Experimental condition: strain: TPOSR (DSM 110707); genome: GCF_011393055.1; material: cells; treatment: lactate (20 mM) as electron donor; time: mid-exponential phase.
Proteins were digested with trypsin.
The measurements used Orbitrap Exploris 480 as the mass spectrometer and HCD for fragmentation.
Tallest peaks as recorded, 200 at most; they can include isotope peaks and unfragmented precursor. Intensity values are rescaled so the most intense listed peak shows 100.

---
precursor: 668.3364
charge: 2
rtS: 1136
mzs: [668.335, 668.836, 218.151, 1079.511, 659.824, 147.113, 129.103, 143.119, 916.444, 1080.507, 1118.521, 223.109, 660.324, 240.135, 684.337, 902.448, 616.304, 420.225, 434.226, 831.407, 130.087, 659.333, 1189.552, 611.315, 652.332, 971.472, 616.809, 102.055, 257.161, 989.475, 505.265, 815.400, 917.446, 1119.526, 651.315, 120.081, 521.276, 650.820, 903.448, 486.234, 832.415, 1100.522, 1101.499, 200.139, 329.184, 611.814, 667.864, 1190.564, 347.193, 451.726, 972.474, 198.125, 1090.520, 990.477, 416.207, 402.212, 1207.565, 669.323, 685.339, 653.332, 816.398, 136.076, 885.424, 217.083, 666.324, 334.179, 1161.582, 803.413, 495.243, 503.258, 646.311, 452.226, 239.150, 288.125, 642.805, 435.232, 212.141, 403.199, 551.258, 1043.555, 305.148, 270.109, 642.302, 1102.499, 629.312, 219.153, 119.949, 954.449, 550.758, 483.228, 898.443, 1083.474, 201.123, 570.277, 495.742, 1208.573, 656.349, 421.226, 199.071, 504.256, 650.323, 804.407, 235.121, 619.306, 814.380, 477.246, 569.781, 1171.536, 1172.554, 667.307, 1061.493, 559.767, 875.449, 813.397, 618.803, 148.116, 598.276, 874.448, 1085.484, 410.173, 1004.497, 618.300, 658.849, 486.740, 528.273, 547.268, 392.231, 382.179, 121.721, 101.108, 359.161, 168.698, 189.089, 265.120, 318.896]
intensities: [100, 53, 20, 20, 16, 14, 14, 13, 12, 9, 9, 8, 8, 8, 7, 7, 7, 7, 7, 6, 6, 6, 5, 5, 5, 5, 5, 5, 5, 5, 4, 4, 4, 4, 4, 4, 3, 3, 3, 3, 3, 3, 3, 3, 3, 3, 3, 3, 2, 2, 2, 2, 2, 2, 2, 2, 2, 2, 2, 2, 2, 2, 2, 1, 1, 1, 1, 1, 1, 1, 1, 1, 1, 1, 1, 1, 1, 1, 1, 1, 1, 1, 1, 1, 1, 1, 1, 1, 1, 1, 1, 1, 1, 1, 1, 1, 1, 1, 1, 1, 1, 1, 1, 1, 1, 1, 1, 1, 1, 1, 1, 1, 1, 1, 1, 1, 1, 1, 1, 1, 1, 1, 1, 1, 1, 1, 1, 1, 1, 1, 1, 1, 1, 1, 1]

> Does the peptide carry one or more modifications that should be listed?
Yes: methylation on K2.

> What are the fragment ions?
mz,ion
101.108,Imm-K
102.055,Imm-E
120.081,Imm-F
129.103,y1-H2O
130.087,y1-NH3
136.076,Imm-Y
147.113,y1
148.116,y1 M+1
189.089,int SE-CO
199.071,int SE-H2O
200.139,y2-H2O
201.123,y2-NH3
217.083,int SE
218.151,y2
219.153,y2 M+1
239.150,b2-H2O
240.135,b2-NH3
257.161,b2
265.120,int YT
329.184,y3-H2O
347.193,y3
382.179,int YFA
392.231,a3
402.212,b3-H2O
403.199,b3-NH3
416.207,b6²⁺
420.225,b3
421.226,b3 M+1
434.226,y4
435.232,y4 M+1
451.726,b7²⁺
452.226,b7²⁺ M+1
483.228,int TYFA
486.234,b8-H2O²⁺
486.740,b8-H2O²⁺ M+1
495.243,b8²⁺
495.742,b8²⁺ M+1
503.258,b4-H2O
505.265,y5
521.276,b4
550.758,b9-H2O²⁺
551.258,b9-H2O²⁺ M+1
559.767,b9²⁺
611.315,y10²⁺
611.814,y10²⁺ M+1
652.332,y6
653.332,y6 M+1
659.333,prec-H2O²⁺
659.824,prec-NH3²⁺
660.324,prec-NH3²⁺ M+1
666.324,b5-H2O
668.335,prec²⁺
668.836,prec²⁺ M+1
684.337,b5
685.339,b5 M+1
803.413,a6
813.397,b6-H2O
814.380,b6-NH3
815.400,y7
816.398,y7 M+1
831.407,b6
832.415,b6 M+1
874.448,a7
875.449,a7 M+1
885.424,b7-NH3
898.443,y8-H2O
902.448,b7
903.448,b7 M+1
916.444,y8
917.446,y8 M+1
971.472,b8-H2O
972.474,b8-H2O M+1
989.475,b8
990.477,b8 M+1
1061.493,y9-H2O
1079.511,y9
1080.507,y9 M+1
1090.520,a9
1101.499,b9-NH3
1102.499,b9-NH3 M+1
1118.521,b9
1119.526,b9 M+1
1171.536,b10-H2O
1189.552,b10
1190.564,b10 M+1

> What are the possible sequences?
NK(+14.02)YTYFASEAK
Confidence in the match: high, 90%
Next best: none found

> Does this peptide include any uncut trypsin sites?
None were missed.

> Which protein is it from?
Rubrerythrin (SAMN02745219_03239, A0A1M6LTK3, Desulfofundulus thermosubterraneus), residues 25 to 35.

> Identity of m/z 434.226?
The annotation at m/z 434.226 is y4, which stands for the last 4 residues (SEAK), charge 1+.